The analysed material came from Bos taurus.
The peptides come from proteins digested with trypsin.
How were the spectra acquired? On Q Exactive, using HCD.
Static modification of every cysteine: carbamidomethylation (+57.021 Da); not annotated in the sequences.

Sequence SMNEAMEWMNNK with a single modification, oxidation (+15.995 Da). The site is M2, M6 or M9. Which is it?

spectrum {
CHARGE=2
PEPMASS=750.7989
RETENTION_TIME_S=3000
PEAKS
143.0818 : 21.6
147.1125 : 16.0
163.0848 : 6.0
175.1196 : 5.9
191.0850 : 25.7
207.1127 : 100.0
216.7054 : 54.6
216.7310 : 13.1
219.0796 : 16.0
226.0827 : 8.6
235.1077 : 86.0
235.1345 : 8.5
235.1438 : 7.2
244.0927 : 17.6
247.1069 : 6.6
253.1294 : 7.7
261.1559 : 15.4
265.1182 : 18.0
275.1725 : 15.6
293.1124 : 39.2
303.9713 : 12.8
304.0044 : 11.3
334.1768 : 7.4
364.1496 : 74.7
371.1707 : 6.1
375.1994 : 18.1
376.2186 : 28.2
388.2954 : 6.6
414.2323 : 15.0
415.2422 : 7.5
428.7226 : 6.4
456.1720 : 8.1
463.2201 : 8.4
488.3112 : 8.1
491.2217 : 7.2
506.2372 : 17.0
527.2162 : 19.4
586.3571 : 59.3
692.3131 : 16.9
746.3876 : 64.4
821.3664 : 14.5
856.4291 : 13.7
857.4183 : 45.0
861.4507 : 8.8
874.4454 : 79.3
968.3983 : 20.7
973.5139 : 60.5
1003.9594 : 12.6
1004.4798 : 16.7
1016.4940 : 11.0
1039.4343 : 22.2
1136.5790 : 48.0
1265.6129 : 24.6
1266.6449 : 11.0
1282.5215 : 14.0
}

With the modification at M6, the peptide reads SMNEAM(+15.99)EWMNNK. The ions y4 at 506.2372, y5 at 692.3131 and y6 at 821.3664 fit M6 and not M9. Looking at b2 at 219.0796, y7 at 968.3983 and y8 at 1039.4343, the match is with M6, not with M2.

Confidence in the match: almost certain
Identified fragments: 147.1125 y1; 191.0850 a2; 219.0796 b2; 261.1559 y2; 375.1994 y3; 506.2372 y4; 692.3131 y5; 821.3664 y6; 968.3983 y7; 1039.4343 y8; 1282.5215 y10
Looks chimeric with: AYEYVQCPITGAK, charge 2, m/z 750.36; its peaks: 235.1077 b2; 275.1725 y3; 364.1496 b3; 376.2186 y4; 527.2162 b4; 586.3571 y6; 746.3876 y7; 874.4454 y8; 973.5139 y9; 1136.5790 y10; 1265.6129 y11